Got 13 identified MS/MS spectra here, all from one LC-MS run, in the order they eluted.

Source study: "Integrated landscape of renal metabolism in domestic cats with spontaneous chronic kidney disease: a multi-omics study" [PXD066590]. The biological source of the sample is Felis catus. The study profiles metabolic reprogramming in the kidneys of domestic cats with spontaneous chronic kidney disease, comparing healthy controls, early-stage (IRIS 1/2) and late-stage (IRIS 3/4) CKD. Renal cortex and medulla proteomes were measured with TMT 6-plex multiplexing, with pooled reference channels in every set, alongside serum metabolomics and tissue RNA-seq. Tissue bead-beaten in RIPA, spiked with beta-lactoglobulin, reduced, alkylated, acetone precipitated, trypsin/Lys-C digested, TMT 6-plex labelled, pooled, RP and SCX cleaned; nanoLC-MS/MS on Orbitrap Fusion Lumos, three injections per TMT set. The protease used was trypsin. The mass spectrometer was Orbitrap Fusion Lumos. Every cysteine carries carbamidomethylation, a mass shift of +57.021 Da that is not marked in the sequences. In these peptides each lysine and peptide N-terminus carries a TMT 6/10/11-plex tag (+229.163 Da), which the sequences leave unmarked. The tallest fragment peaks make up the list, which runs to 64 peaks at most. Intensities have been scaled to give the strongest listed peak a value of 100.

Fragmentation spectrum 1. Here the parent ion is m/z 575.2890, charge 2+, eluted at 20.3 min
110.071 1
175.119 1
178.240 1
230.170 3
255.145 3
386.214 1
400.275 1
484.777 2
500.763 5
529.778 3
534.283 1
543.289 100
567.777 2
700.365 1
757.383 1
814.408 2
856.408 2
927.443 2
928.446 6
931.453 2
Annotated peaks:
* 175.119 = y1 +R
* 386.214 = y4 +GGP
* 400.275 = b2 +GL
* 255.145 = y2-NH3
* 700.365 = b5-CH4SO
* 757.383 = b6-CH4SO
* 814.408 = b7-CH4SO
* 543.289 = precursor-CH4SO^2
* 230.170 = tag ion
Proposed peptide: GLCGM(+15.99)GGPR
Certainty: 90%
Organism: Felis catus
Stretches of unproven order: G1-L2, C3-M5, G6-P8

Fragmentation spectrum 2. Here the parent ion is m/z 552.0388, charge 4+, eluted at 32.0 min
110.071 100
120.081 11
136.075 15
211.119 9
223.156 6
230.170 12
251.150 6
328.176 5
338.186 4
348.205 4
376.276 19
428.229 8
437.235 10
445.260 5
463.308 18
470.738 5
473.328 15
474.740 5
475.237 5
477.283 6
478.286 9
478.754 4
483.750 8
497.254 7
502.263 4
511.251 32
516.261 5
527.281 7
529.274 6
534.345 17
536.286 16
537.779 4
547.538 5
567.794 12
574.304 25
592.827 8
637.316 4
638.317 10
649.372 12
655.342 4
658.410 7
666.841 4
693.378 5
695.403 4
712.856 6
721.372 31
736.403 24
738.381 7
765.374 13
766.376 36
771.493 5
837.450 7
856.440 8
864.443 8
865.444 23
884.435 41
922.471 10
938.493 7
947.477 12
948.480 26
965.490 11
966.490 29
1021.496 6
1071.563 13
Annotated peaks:
* 376.276 = y1 +K
* 463.308 = y2 +S
* 534.345 = y3 +A
* 649.372 = y4 +D
* 736.403 = y5 +S
* 437.235 = y6^2 +H
* 1071.563 = y8 +PT
* 536.286 = y8^2
* 592.827 = y9^2 +I
* 445.260 = b2 +NT
* 574.304 = b3 +E
* 721.372 = b4 +F
* 884.435 = b5 +Y
* 1021.496 = b6 +H
* 511.251 = b6^2
* 567.794 = b7^2 +I
* 666.841 = b9^2 +PT
* 856.440 = y6-NH3
* 478.754 = y7-H2O^2
* 527.281 = y8-H2O^2
* 922.471 = y14-H2O^2
* 693.378 = a4
* 547.538 = precursor-H2O^4
* 223.156 = int. HI-CO
* 251.150 = int. HI
* 348.205 = int. HIP
* 110.071 = imm(H)
* 120.081 = imm(F)
* 136.075 = imm(Y)
* 230.170 = tag ion
Proposed peptide: NTEFYHIPTHSDASK
Certainty: 99%
Organism: Felis catus
Stretches of unproven order: N1-T2, P8-T9

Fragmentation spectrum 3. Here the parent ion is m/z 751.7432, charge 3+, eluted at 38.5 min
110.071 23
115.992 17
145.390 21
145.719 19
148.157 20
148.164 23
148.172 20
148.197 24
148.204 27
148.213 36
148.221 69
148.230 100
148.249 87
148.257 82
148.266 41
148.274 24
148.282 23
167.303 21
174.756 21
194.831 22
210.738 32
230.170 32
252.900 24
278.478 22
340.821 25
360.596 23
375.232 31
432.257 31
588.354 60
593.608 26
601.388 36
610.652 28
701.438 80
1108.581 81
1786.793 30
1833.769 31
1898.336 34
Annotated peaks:
* 375.232 = y3 +LSR
* 432.257 = y4 +G
* 1108.581 = y10
* 588.354 = b4
* 701.438 = b5 +L
* 110.071 = imm(H)
* 230.170 = tag ion
Proposed peptide: TLSGLSQTQPSQQHVGLSR
Certainty: 90%
Organism: Felis catus
Stretches of unproven order: T1-G4, S6-Q9, P10-V15, L17-R19

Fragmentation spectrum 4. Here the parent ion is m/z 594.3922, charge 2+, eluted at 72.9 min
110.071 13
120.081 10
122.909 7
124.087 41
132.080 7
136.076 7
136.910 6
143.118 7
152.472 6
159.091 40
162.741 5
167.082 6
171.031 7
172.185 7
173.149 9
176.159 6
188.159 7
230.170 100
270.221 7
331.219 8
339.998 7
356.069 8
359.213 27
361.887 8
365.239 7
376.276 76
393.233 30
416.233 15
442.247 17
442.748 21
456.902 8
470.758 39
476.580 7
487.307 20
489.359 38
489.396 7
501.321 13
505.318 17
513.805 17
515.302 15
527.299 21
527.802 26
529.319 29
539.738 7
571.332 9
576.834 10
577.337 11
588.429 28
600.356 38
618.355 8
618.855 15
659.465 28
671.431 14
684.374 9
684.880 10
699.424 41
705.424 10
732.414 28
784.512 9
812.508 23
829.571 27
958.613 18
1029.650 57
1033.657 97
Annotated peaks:
* 376.276 = y1 +K
* 489.359 = y2 +L
* 588.429 = y3 +V
* 659.465 = y4 +A
* 829.571 = y6 +GL
* 359.213 = b1 +E
* 416.233 = b2 +G
* 529.319 = b3 +L
* 600.356 = b4 +A
* 699.424 = b5 +V
* 812.508 = b6 +L
* 331.219 = a1
* 501.321 = a3
* 671.431 = a5
* 784.512 = a6
* 230.170 = tag ion
Proposed peptide: EGLAVLK
Certainty: 99%
Organism: Felis catus
Stretches of unproven order: none

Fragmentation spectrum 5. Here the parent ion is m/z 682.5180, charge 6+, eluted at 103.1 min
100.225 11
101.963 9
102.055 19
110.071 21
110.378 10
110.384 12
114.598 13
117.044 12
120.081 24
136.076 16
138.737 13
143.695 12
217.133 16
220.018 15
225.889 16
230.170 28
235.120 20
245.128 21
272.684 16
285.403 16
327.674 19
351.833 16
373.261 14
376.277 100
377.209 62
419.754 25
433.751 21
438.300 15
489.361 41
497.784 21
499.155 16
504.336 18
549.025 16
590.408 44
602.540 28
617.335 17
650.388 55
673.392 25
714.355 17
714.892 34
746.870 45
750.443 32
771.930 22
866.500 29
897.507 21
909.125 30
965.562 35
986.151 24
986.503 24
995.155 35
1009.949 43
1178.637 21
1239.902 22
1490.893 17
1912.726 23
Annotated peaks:
* 376.277 = y1 +K
* 489.361 = y2 +L
* 590.408 = y3 +T
* 750.443 = y4 +C
* 897.507 = y5 +F
* 497.784 = y6^2 +P
* 327.674 = b4^2
* 377.209 = b5^2 +V
* 866.500 = b6 +I
* 433.751 = b6^2
* 965.562 = b7 +V
* 771.930 = b12^2
* 909.125 = b22^3
* 995.155 = b24^3 +EE
* 217.133 = int. PF-CO
* 235.120 = int. PH
* 245.128 = int. PF
* 102.055 = imm(E)
* 110.071 = imm(H)
* 120.081 = imm(F)
* 136.076 = imm(Y)
* 230.170 = tag ion
Proposed peptide: GHTEVIVPHLTESYNSHRDPPEEEIPFCTLK
Certainty: 90%
Organism: Felis catus
Stretches of unproven order: G1-E4, P8-E12, S13-E22

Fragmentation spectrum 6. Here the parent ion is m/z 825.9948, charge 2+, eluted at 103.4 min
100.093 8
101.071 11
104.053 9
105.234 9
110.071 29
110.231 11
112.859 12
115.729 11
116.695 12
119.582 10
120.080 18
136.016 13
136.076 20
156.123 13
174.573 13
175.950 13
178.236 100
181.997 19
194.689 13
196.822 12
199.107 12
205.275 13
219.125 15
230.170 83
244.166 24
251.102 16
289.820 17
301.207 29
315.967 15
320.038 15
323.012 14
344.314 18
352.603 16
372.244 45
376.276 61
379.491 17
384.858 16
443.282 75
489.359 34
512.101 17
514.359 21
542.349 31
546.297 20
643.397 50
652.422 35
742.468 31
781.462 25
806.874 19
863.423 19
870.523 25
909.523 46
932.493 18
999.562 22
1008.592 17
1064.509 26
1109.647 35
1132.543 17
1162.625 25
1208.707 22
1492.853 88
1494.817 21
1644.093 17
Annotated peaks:
* 376.276 = y1 +K
* 489.359 = y2 +L
* 652.422 = y3 +Y
* 781.462 = y4 +E
* 909.523 = y5 +Q
* 1008.592 = y6 +V
* 1109.647 = y7 +T
* 1208.707 = y8 +V
* 301.207 = b1 +A
* 372.244 = b2 +A
* 443.282 = b3 +A
* 542.349 = b4 +V
* 643.397 = b5 +T
* 742.468 = b6 +V
* 870.523 = b7 +Q
* 999.562 = b8 +E
* 1162.625 = b9 +Y
* 101.071 = imm(Q)
* 136.076 = imm(Y)
* 230.170 = tag ion
Proposed peptide: AAAVTVQEYLK
Certainty: 99%
Organism: Felis catus
Stretches of unproven order: none

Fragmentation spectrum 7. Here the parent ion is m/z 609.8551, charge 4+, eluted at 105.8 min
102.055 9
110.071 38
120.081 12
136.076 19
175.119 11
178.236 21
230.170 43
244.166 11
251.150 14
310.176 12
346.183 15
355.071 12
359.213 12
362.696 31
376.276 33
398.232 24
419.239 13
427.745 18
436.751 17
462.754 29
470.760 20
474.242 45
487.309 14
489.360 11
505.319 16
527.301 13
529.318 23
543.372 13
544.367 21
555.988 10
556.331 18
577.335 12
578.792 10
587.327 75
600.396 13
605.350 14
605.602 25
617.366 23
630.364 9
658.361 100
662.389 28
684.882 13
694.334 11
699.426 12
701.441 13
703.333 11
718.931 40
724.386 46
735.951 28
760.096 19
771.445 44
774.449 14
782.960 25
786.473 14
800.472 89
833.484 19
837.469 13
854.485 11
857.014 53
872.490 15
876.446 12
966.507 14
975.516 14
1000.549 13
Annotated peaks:
* 175.119 = y1 +R
* 346.183 = y3 +GN
* 474.242 = y4 +Q
* 587.327 = y5 +I
* 724.386 = y6 +H
* 362.696 = y6^2
* 837.469 = y7 +L
* 419.239 = y7^2
* 966.507 = y8 +E
* 662.389 = y9^2 +K
* 718.931 = y10^2 +L
* 782.960 = y11^2 +Q
* 833.484 = y12^2 +T
* 555.988 = y12^3
* 359.213 = b1 +E
* 529.318 = b3 +IG
* 658.361 = b4 +E
* 771.445 = b5 +L
* 872.490 = b6 +T
* 1000.549 = b7 +Q
* 735.951 = b9^2 +LK
* 800.472 = b10^2 +E
* 857.014 = b11^2 +L
* 617.366 = b12^3 +H
* 774.449 = y11-NH3^2
* 854.485 = b6-H2O
* 630.364 = a4
* 605.350 = precursor-H2O^4
* 605.602 = precursor-NH3^4
* 251.150 = int. LH
* 487.309 = int. KE
* 600.396 = int. LKE
* 102.055 = imm(E)
* 110.071 = imm(H)
* 230.170 = tag ion
Proposed peptide: EIGELTQLKELHIQGNR
Certainty: 99%
Organism: Felis catus
Stretches of unproven order: I2-G3, G15-N16

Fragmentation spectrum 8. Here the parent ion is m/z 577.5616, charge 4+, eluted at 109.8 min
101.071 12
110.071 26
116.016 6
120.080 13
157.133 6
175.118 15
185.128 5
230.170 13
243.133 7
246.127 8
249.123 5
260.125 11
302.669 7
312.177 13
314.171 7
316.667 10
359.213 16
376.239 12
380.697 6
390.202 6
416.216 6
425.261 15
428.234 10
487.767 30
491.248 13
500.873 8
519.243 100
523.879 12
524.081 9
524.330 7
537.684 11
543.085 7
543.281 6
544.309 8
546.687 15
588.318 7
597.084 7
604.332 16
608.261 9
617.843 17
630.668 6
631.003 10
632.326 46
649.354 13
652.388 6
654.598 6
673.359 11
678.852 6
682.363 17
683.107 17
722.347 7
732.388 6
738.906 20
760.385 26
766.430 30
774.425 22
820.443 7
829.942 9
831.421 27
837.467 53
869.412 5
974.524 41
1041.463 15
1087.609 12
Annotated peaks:
* 175.118 = y1 +R
* 312.177 = y2 +H
* 425.261 = y3 +I
* 524.330 = y4 +V
* 652.388 = y5 +Q
* 766.430 = y6 +N
* 837.467 = y7 +A
* 974.524 = y8 +H
* 487.767 = y8^2
* 1087.609 = y9 +L
* 544.309 = y9^2
* 617.843 = y10^2 +F
* 682.363 = y11^2 +E
* 738.906 = y12^2 +L
* 774.425 = y13^2 +A
* 359.213 = b1 +E
* 519.243 = b2 +C
* 632.326 = b3 +L
* 760.385 = b4 +Q
* 831.421 = b5 +A
* 820.443 = y7-NH3
* 673.359 = y11-H2O^2
* 829.942 = y14-NH3^2
* 491.248 = a2
* 604.332 = a3
* 732.388 = a4
* 157.133 = int. AL-CO
* 185.128 = int. AL
* 243.133 = int. LE
* 314.171 = int. ALE
* 390.202 = int. LEF
* 101.071 = imm(Q)
* 110.071 = imm(H)
* 120.080 = imm(F)
* 230.170 = tag ion
Proposed peptide: ECLQALEFLHANQVIHR
Certainty: 99%
Organism: Felis catus
Stretches of unproven order: none

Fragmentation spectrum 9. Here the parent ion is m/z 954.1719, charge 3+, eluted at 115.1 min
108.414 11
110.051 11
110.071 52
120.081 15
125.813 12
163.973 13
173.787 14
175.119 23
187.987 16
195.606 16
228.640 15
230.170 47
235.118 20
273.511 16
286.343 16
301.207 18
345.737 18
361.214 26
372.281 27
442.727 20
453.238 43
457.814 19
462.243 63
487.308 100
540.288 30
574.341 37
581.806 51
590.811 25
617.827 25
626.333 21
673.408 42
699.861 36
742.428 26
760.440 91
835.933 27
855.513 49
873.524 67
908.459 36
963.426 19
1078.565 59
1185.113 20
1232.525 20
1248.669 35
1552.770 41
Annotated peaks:
* 175.119 = y1 +R
* 908.459 = y9
* 1078.565 = y11 +GL
* 1248.669 = y13 +GL
* 301.207 = b1 +A
* 487.308 = b3 +VS
* 574.341 = b4 +S
* 673.408 = b5 +V
* 760.440 = b6 +S
* 873.524 = b7 +L
* 1185.113 = b23^2
* 742.428 = b6-H2O
* 855.513 = b7-H2O
* 372.281 = a2
* 110.071 = imm(H)
* 120.081 = imm(F)
* 230.170 = tag ion
Proposed peptide: AVSSVSLPTTHSSEGLGLGSTGNFIGR
Certainty: 90%
Organism: Felis catus
Stretches of unproven order: V2-S3, P8-E14, G15-L16, G17-L18, G19-N23, F24-G26

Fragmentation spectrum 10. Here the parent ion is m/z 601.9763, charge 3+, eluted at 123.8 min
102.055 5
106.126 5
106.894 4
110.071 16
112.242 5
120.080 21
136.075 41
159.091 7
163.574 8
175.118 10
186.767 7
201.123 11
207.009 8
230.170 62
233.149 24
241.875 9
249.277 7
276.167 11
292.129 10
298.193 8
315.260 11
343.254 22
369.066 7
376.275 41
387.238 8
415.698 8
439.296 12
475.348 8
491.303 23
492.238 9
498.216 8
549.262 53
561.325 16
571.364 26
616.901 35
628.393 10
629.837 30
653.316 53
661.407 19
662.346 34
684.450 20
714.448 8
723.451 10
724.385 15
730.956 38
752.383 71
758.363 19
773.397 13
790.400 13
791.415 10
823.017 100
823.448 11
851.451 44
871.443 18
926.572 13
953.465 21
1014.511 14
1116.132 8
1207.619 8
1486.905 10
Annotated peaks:
* 175.118 = y1 +R
* 276.167 = y2 +T
* 492.238 = y4 +SE
* 549.262 = y5 +G
* 662.346 = y6 +I
* 790.400 = y7 +Q
* 953.465 = y8 +Y
* 653.316 = b3 +MYE
* 752.383 = b4 +V
* 851.451 = b5 +V
* 1014.511 = b6 +Y
* 724.385 = a4
* 102.055 = imm(E)
* 136.075 = imm(Y)
* 230.170 = tag ion
Proposed peptide: MYEVVYQIGSETR
Certainty: 99%
Organism: Felis catus
Stretches of unproven order: M1-E3, S10-E11

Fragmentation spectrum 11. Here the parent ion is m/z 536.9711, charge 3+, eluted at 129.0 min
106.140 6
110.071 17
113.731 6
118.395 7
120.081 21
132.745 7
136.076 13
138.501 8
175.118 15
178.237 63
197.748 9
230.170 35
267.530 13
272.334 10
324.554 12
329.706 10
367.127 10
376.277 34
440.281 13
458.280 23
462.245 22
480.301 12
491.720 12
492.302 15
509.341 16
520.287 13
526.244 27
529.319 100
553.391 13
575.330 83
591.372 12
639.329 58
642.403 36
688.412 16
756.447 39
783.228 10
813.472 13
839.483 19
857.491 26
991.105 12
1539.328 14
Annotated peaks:
* 175.118 = y1 +R
* 526.244 = y4 +FM(+15.99)G
* 639.329 = y5 +I
* 458.280 = b2 +EV
* 529.319 = b3 +A
* 642.403 = b4 +L
* 756.447 = b5 +N
* 857.491 = b6 +T
* 462.245 = y4-CH4SO
* 575.330 = y5-CH4SO
* 688.412 = y6-CH4SO
* 839.483 = b6-H2O
* 120.081 = imm(F)
* 230.170 = tag ion
Proposed peptide: EVALNTIIFM(+15.99)GR
Certainty: 99%
Organism: Bos taurus
Stretches of unproven order: E1-V2, F9-G11

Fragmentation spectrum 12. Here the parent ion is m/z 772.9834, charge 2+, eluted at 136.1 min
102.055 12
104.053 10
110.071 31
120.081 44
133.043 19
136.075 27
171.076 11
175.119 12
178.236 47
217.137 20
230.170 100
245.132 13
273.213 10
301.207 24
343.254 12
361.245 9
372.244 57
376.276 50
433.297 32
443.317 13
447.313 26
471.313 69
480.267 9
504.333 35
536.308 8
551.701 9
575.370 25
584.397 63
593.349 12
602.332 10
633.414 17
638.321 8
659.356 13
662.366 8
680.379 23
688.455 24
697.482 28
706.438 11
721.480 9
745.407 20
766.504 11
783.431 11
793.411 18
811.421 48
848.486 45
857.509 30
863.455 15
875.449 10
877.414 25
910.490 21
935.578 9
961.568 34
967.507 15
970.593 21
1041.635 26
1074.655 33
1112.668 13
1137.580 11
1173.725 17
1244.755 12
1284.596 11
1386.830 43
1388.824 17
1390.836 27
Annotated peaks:
* 376.276 = y1 +K
* 433.297 = y2 +G
* 504.333 = y3 +A
* 575.370 = y4 +A
* 688.455 = y5 +L
* 848.486 = y6 +C
* 961.568 = y7 +L
* 1074.655 = y8 +L
* 1173.725 = y9 +V
* 1244.755 = y10 +A
* 301.207 = b1 +A
* 372.244 = b2 +A
* 471.313 = b3 +V
* 584.397 = b4 +L
* 697.482 = b5 +L
* 857.509 = b6 +C
* 970.593 = b7 +L
* 1041.635 = b8 +A
* 1112.668 = b9 +A
* 273.213 = a1
* 443.317 = a3
* 133.043 = imm(C(cam))
* 230.170 = tag ion
Proposed peptide: AAVLLCLAAGK
Certainty: 99%
Organism: Felis catus
Stretches of unproven order: none

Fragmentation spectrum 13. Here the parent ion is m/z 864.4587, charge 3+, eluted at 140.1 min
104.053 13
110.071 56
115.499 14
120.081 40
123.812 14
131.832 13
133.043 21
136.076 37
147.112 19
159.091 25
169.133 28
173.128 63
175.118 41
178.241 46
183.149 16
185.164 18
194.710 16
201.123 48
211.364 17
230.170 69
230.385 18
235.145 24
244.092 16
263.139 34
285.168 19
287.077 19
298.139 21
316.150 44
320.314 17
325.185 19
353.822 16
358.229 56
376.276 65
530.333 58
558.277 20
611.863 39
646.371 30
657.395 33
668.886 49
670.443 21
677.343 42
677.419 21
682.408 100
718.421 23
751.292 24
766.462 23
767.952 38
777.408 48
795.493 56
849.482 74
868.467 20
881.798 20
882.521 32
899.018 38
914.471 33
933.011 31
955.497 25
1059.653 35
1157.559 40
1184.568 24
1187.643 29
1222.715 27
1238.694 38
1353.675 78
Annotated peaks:
* 175.118 = y1 +R
* 646.371 = y5
* 777.408 = y6 +M
* 914.471 = y7 +H
* 1157.559 = y9 +NE
* 1353.675 = y11 +PV
* 677.343 = y11^2
* 358.229 = b1 +Q
* 682.408 = b4 +PNI
* 795.493 = b5 +I
* 882.521 = b6 +S
* 1238.694 = b9 +QLD
* 325.185 = int. PNI
* 104.053 = imm(M)
* 110.071 = imm(H)
* 230.170 = tag ion
Proposed peptide: QPNIISQLDPVNEHMLNMIR
Certainty: 99%
Organism: Felis catus
Stretches of unproven order: P2-I4, Q7-D9, P10-V11, N12-E13, L16-I19